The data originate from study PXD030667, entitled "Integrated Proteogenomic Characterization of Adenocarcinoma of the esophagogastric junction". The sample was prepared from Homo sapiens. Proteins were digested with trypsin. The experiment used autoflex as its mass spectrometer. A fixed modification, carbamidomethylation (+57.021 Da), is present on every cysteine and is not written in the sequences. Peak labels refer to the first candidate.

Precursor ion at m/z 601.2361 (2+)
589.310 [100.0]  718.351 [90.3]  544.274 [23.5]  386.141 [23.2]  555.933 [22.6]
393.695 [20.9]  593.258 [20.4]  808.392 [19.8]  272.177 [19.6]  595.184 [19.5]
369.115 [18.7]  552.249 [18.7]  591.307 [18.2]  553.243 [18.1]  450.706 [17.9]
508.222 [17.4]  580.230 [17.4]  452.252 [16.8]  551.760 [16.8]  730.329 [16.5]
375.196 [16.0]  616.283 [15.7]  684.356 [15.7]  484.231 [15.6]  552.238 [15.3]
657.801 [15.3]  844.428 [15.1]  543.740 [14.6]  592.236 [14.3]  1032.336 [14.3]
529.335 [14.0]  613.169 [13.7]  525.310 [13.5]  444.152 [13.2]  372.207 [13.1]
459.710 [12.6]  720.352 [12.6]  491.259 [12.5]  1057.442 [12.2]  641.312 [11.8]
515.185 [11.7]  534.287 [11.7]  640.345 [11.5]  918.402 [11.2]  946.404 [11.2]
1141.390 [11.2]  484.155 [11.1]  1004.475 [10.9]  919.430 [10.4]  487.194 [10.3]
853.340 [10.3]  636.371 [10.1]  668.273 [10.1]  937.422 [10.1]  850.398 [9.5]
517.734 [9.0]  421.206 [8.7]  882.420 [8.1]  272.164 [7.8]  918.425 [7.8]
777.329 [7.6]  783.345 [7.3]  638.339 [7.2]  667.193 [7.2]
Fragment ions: 589.31 -> y5; 718.35 -> y6 +E; 613.17 -> b5; 525.31 -> y5-64; 918.43 -> y8-98; 459.71 -> y8-98^2+; 515.19 -> b5-98; 552.25 -> precursor-98^2+; 592.24 -> precursor-18^2+
First choice: ANS[Phospho]MEGLM[Oxidation]PR
Posterior probability: 90%
Modifications: phosphorylation on S3 and oxidation on M8 | Formula: C44H77N14O19PS2 | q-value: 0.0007 | Protein: Adenylate cyclase type 6 (ADCY6, O43306) | Location: 574-583 | Protein's organism: Homo sapiens | Order taken from the database: A1-M4, G6-R10